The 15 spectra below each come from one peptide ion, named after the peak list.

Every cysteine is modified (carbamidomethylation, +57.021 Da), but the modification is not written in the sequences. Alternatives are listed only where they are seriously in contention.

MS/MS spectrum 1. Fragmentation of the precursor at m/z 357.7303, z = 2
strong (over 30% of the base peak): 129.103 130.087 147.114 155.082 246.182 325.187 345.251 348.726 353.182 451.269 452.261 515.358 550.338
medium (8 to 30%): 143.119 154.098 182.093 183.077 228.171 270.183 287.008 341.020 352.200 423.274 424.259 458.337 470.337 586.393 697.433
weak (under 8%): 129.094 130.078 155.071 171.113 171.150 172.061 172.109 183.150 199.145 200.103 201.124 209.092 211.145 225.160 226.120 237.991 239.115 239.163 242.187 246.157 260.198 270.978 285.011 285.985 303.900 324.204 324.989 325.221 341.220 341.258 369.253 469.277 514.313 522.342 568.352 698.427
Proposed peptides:
1. QAGLVVK (confident)
Precursor mass error: +3.5 ppm; Measured neutral mass: 713.446 Da
Identified fragments:
mz,ion
147.114,y1
246.182,y2
345.251,y3
458.337,y4
515.358,y5
586.393,y6
200.103,b2
469.277,b5
568.352,b6
129.103,y1-H2O
130.087,y1-NH3
228.171,y2-H2O
182.093,b2-H2O
183.077,b2-NH3
239.115,b3-H2O
352.200,b4-H2O
353.182,b4-NH3
451.269,b5-H2O
550.338,b6-H2O
172.109,a2
348.726,precursor-H2O 2+
143.119,int. GL-CO
171.113,int. GL
171.150,int. VV-CO
199.145,int. VV
270.183,int. GLV
341.220,int. AGLV
369.253,int. GLVV

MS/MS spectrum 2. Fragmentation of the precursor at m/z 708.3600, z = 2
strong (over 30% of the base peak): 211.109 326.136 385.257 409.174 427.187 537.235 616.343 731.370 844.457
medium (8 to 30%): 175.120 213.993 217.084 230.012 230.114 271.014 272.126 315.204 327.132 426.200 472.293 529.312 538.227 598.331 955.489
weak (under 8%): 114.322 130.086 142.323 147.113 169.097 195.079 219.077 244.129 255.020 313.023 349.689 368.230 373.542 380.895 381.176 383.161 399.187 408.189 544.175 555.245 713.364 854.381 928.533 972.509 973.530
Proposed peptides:
1. LNDTQLDSGSPLR (confident)
Precursor mass error: +0.2 ppm; Measured neutral mass: 1414.705 Da
Identified fragments:
mz,ion
175.120,y1
385.257,y3
472.293,y4
529.312,y5
616.343,y6
731.370,y7
844.457,y8
972.509,y9
368.230,y3-NH3
598.331,y6-H2O
713.364,y7-H2O
955.489,y9-NH3
211.109,b2-NH3
326.136,b3-NH3
426.200,b4-H2O
427.187,b4-NH3
555.245,b5-NH3
217.084,int. DT
230.114,int. TQ

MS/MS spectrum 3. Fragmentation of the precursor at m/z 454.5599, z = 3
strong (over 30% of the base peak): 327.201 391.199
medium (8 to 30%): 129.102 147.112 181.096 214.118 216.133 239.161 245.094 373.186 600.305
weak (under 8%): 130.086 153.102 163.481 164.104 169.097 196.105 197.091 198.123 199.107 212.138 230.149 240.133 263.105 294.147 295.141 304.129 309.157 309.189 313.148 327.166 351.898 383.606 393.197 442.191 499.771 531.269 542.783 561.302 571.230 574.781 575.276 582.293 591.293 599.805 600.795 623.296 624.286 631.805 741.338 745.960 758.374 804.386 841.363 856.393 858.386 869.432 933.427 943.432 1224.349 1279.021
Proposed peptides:
1. VNSKEENGIPM[+15.9949]K (confident)
Precursor mass error: -5.7 ppm; Measured neutral mass: 1360.658 Da
Identified fragments:
mz,ion
147.112,y1
294.147,y2
391.199,y3
196.105,y3 2+
561.302,y5
804.386,y7
933.427,y8
531.269,y9 2+
574.781,y10 2+
631.805,y11 2+
214.118,b2
858.386,b8
129.102,y1-H2O
130.086,y1-NH3
230.149,y2-CH4SO
327.201,y3-CH4SO
373.186,y3-H2O
164.104,y3-CH4SO 2+
869.432,y8-CH4SO
542.783,y10-CH4SO 2+
599.805,y11-CH4SO 2+
623.296,y11-NH3 2+
197.091,b2-NH3
841.363,b8-NH3
600.305,y11-CH4SO 2+ iso1

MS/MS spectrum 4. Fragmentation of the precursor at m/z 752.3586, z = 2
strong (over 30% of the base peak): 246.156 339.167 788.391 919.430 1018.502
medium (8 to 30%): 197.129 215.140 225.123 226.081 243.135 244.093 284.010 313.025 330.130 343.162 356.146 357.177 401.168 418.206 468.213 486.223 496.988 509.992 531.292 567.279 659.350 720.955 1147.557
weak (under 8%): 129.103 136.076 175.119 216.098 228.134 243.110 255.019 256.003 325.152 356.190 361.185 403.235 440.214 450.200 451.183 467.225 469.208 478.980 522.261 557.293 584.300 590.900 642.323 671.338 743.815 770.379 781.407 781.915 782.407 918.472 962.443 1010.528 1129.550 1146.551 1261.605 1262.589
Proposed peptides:
1. ELNQ[+0.9840]VMEQLGDAR (confident)
Precursor mass error: -0.6 ppm; Measured neutral mass: 1502.703 Da
Identified fragments:
mz,ion
175.119,y1
246.156,y2
361.185,y3
418.206,y4
531.292,y5
659.350,y6
788.391,y7
919.430,y8
1018.502,y9
1147.557,y10
1261.605,y11
243.135,b2
357.177,b3
486.223,b4
642.323,y6-NH3
770.379,y7-H2O
1129.550,y10-H2O
225.123,b2-H2O
339.167,b3-H2O
468.213,b4-H2O
567.279,b5-H2O
215.140,a2
216.098,int. NQ[+0.9840]-CO
228.134,int. LN
244.093,int. NQ[+0.9840]
343.162,int. NQ[+0.9840]V

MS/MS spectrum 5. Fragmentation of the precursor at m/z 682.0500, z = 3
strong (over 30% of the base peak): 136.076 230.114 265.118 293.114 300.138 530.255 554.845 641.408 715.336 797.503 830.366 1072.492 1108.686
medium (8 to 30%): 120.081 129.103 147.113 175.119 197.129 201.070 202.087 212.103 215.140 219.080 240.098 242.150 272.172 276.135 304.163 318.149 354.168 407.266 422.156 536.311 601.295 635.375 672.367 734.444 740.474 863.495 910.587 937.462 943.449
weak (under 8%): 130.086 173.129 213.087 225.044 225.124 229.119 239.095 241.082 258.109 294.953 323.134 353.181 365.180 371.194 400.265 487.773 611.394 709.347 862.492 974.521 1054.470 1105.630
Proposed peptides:
1. MSVFQTQLPTLGVGALKPR picked at isotope +1 (probable)
Measured neutral mass: 2043.128 Da (M+1 peak)
Identified fragments:
mz,ion
175.119,y1
272.172,y2
400.265,y3
641.408,y6
740.474,y7
797.503,y8
910.587,y9
1108.686,y11
554.845,y11 2+
611.394,y12 2+
863.495,y16 2+
219.080,b2
318.149,b3
201.070,b2-H2O
300.138,b3-H2O
242.150,int. GAL
120.081,immonium F

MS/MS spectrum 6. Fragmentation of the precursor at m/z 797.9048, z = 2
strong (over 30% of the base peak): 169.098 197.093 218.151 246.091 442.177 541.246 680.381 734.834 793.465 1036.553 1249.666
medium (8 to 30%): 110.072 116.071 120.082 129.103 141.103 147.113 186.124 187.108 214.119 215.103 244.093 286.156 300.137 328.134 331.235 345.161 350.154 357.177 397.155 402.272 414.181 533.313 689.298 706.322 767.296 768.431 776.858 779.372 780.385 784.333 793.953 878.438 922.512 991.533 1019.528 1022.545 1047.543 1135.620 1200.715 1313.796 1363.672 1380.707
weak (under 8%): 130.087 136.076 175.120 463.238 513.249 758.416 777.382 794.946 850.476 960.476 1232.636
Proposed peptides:
1. [+42.0106]-TAMNVNEIFMAIAK (confident)
Precursor mass error: +3.5 ppm; Measured neutral mass: 1593.795 Da
Identified fragments:
mz,ion
147.113,y1
218.151,y2
331.235,y3
402.272,y4
533.313,y5
680.381,y6
793.465,y7
922.512,y8
1036.553,y9
1135.620,y10
1249.666,y11
1380.707,y12
215.103,b2
129.103,y1-H2O
130.087,y1-NH3
1019.528,y9-NH3
1232.636,y11-NH3
1363.672,y12-NH3
197.093,b2-H2O
328.134,b3-H2O
442.177,b4-H2O
541.246,b5-H2O
784.333,b7-H2O
116.071,a1
187.108,a2
186.124,int. NV-CO
214.119,int. NV
244.093,int. NE
246.091,int. MN
345.161,int. MNV
350.154,int. FMA
357.177,int. NEI
463.238,int. IFMA
120.082,immonium F

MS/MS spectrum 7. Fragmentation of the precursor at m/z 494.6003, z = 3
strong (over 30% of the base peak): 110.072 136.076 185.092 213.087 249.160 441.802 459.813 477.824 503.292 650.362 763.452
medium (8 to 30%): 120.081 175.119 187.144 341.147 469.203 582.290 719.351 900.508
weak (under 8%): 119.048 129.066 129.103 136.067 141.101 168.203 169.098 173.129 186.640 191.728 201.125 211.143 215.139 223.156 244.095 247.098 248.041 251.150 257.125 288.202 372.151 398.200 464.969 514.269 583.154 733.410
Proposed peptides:
1. PDQQLHIFNTLR (confident)
Precursor mass error: +0.3 ppm; Measured neutral mass: 1480.779 Da
Identified fragments:
mz,ion
175.119,y1
288.202,y2
503.292,y4
650.362,y5
763.452,y6
900.508,y7
213.087,b2
341.147,b3
469.203,b4
582.290,b5
719.351,b6
185.092,a2
187.144,int. TL-CO
215.139,int. TL
223.156,int. LH-CO
244.095,int. DQ
251.150,int. LH
257.125,int. QQ
372.151,int. DQQ
110.072,immonium H
120.081,immonium F

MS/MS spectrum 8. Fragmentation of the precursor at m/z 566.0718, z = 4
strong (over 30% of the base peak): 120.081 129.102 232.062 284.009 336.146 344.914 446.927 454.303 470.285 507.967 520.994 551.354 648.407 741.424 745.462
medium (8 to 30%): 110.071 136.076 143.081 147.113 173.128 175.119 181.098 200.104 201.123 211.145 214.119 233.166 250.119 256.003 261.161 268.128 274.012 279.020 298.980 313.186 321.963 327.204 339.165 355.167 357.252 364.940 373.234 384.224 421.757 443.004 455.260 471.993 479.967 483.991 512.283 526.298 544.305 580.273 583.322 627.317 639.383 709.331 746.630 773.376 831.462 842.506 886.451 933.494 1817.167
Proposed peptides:
1. AAALQALQAQAPTSPPPPPPPLK (confident)
Precursor mass error: +0.1 ppm; Measured neutral mass: 2260.258 Da
Identified fragments:
mz,ion
147.113,y1
357.252,y3
454.303,y4
551.354,y5
648.407,y6
745.462,y7
373.234,y7 2+
842.506,y8
421.757,y8 2+
470.285,y9 2+
143.081,b2
214.119,b3
327.204,b4
455.260,b5
526.298,b6
639.383,b7
129.102,y1-H2O
313.186,int. ALQ
384.224,int. AALQ
583.322,int. PPPPPP

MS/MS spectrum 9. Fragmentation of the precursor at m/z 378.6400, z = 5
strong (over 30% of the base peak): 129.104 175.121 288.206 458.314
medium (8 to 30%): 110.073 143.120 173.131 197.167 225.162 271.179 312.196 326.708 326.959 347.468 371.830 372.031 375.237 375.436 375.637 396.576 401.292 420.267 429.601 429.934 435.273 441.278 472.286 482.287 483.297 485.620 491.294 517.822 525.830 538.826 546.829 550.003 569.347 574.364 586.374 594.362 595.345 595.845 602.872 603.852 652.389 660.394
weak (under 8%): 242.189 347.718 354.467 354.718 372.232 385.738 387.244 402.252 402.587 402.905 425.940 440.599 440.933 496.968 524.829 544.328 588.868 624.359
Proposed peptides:
1. KLSLKLNGGRHVQGILR (confident)
Precursor mass error: +8.1 ppm; Measured neutral mass: 1888.164 Da
Identified fragments:
mz,ion
175.121,y1
288.206,y2
401.292,y3
458.314,y4
586.374,y5
546.829,y10 2+
603.852,y11 2+
402.905,y11 3+
660.394,y12 2+
440.599,y12 3+
483.297,y13 3+
550.003,y15 3+
242.189,b2
602.872,b11 2+
402.252,b11 3+
435.273,b12 3+
496.968,b14 3+
271.179,y2-NH3
569.347,y5-NH3
225.162,b2-NH3
312.196,b3-NH3
525.830,b10-NH3 2+
594.362,b11-NH3 2+
375.237,precursor-NH3 5+
110.073,immonium H
375.436,precursor-NH3 5+ iso1
375.637,precursor-NH3 5+ iso2
402.587,b11 3+ iso1
440.933,y12 3+ iso1

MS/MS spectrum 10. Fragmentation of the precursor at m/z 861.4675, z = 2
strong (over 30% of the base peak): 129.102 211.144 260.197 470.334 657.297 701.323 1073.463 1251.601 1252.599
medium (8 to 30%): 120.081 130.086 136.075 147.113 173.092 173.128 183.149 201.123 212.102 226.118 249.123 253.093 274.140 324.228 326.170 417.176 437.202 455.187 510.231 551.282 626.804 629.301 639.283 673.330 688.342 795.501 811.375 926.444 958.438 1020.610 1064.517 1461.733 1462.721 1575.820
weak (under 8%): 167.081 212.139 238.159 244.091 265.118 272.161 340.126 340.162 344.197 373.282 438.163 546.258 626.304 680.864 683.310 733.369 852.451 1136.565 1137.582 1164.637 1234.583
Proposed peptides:
1. FTISDHPQPIDPLLK picked at isotope +1 (probable)
Measured neutral mass: 1720.920 Da (M+1 peak)
Identified fragments:
mz,ion
147.113,y1
260.197,y2
373.282,y3
470.334,y4
795.501,y7
1020.610,y9
249.123,b2
701.323,b6
926.444,b8
1136.565,b10
1251.601,b11
626.304,b11 2+
1461.733,b13
129.102,y1-H2O
130.086,y1-NH3
344.197,b3-H2O
546.258,b5-H2O
683.310,b6-H2O
1234.583,b11-NH3
673.330,a6
852.451,precursor-NH3 2+
324.228,int. PLL
326.170,int. PID
340.126,int. SDH
551.282,int. PQPID
120.081,immonium F
626.804,b11 2+ iso1
1252.599,b11 iso1

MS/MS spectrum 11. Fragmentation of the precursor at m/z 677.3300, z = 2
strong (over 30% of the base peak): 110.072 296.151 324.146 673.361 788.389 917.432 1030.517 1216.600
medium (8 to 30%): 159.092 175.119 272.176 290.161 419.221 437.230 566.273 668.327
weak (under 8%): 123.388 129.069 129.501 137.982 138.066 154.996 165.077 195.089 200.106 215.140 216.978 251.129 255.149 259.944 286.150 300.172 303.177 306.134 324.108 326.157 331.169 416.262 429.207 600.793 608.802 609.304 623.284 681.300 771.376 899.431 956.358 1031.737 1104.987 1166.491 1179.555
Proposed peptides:
1. HWLEN[+0.9840]GAEIQR (probable)
Precursor mass error: -1.4 ppm; Measured neutral mass: 1352.645 Da
Identified fragments:
mz,ion
175.119,y1
303.177,y2
416.262,y3
673.361,y6
788.389,y7
917.432,y8
1030.517,y9
1216.600,y10
608.802,y10 2+
324.146,b2
437.230,b3
566.273,b4
681.300,b5
286.150,y2-NH3
306.134,b2-H2O
419.221,b3-H2O
296.151,a2
668.327,precursor-H2O 2+
272.176,int. WL-CO
300.172,int. WL
110.072,immonium H
159.092,immonium W
609.304,y10 2+ iso1

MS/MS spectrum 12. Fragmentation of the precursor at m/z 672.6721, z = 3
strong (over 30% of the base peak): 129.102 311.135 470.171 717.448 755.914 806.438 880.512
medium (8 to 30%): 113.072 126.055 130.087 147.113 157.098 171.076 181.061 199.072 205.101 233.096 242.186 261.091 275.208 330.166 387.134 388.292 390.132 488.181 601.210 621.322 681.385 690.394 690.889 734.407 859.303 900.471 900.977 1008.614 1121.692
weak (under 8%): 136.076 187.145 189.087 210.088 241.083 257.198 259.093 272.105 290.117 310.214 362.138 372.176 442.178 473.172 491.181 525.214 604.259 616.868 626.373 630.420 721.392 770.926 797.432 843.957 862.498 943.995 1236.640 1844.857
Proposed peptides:
1. ESGMTMEELKYSLELKK (confident)
Precursor mass error: -0.5 ppm; Measured neutral mass: 2014.994 Da
Identified fragments:
mz,ion
147.113,y1
275.208,y2
388.292,y3
630.420,y5
717.448,y6
880.512,y7
1008.614,y8
1121.692,y9
690.394,y11 2+
755.914,y12 2+
806.438,y13 2+
900.471,y15 2+
943.995,y16 2+
129.102,y1-H2O
130.087,y1-NH3
257.198,y2-H2O
862.498,y7-H2O
616.868,y10-H2O 2+
681.385,y11-H2O 2+
797.432,y13-H2O 2+
199.072,b2-H2O
387.134,b4-H2O
488.181,b5-H2O
189.087,a2
205.101,int. MT-CO
233.096,int. MT
241.083,int. EE-H2O
242.186,int. LK
259.093,int. EE
261.091,int. ME
272.105,int. GMT-H2O
290.117,int. GMT
330.166,int. SLE
362.138,int. TME
372.176,int. EEL
390.132,int. MEE
491.181,int. TMEE
136.076,immonium Y
690.889,y11 2+ iso1
900.977,y15 2+ iso1

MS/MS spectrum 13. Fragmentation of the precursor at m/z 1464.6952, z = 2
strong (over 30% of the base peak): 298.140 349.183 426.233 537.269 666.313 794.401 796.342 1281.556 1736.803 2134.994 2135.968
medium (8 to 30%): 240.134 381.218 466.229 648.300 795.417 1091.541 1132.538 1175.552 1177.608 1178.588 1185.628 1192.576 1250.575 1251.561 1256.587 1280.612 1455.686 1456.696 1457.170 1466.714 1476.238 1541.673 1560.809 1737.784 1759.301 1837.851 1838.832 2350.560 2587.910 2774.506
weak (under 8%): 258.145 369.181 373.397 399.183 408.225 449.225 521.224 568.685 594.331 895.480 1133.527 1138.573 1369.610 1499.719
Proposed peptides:
1. [-17.0265]-QEKPAEKPAETPVATSPTATDSTSGDSSR (probable)
Precursor mass error: +4.3 ppm; Measured neutral mass: 2927.376 Da
Identified fragments:
mz,ion
349.183,y3
521.224,y5
796.342,y8
1281.556,y13
1736.803,y18
1837.851,y19
2134.994,y22
1280.612,y26 2+
369.181,b3
466.229,b4
537.269,b5
666.313,b6
794.401,b7
1091.541,b10
1192.576,b11
1560.809,b15
648.300,b6-H2O
1175.552,b11-NH3
1455.686,precursor-H2O 2+
240.134,int. EK-H2O
258.145,int. EK
298.140,int. PAE
594.331,int. PAEKPA

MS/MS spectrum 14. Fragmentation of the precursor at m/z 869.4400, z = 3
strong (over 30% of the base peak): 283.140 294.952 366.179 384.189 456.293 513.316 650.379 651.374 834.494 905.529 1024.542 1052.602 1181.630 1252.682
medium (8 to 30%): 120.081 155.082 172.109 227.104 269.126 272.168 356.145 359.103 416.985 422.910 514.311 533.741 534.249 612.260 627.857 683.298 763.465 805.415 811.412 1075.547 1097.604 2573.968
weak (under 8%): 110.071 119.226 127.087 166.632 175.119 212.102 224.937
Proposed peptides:
1. SSPGQTPEEGAQALAEFAALHGPALR picked at isotope +1 (probable)
Measured neutral mass: 2605.298 Da (M+1 peak)
Identified fragments:
mz,ion
175.119,y1
456.293,y4
513.316,y5
650.379,y6
763.465,y7
834.494,y8
905.529,y9
1052.602,y10
1181.630,y11
1252.682,y12
1024.542,y20 2+
127.087,int. PG-CO
155.082,int. PG
227.104,int. PE
283.140,int. PGQ
356.145,int. PEE
384.189,int. PGQT
612.260,int. PEEGAQ
110.071,immonium H
120.081,immonium F

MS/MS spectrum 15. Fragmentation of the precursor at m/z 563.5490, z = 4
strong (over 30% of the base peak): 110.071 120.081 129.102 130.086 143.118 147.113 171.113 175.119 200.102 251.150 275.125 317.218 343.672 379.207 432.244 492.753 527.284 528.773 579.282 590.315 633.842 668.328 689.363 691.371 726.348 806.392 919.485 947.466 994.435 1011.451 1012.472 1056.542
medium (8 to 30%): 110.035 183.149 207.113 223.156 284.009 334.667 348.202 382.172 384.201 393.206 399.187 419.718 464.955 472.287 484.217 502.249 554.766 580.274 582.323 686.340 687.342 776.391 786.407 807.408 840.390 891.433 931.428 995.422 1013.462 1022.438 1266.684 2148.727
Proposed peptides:
1. GIHHGPSVAQPIHLDSTQLSR picked at isotope +1 (probable)
Measured neutral mass: 2250.167 Da (M+1 peak)
Identified fragments:
mz,ion
175.119,y1
691.371,y6
806.392,y7
919.485,y8
1056.542,y9
528.773,y9 2+
1266.684,y11
633.842,y11 2+
171.113,b2
502.249,b5
686.340,b7
343.672,b7 2+
393.206,b8 2+
492.753,b10 2+
689.363,y12-NH3 2+
668.328,b7-H2O
334.667,b7-H2O 2+
384.201,b8-H2O 2+
419.718,b9-H2O 2+
143.118,a2
200.102,int. AQ
223.156,int. IH-CO
251.150,int. IH
275.125,int. HH
348.202,int. PIH
110.071,immonium H
687.342,b7 iso1

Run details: The sample originates from Homo sapiens. Protein digestion was performed with trypsin. Fragmentation by HCD.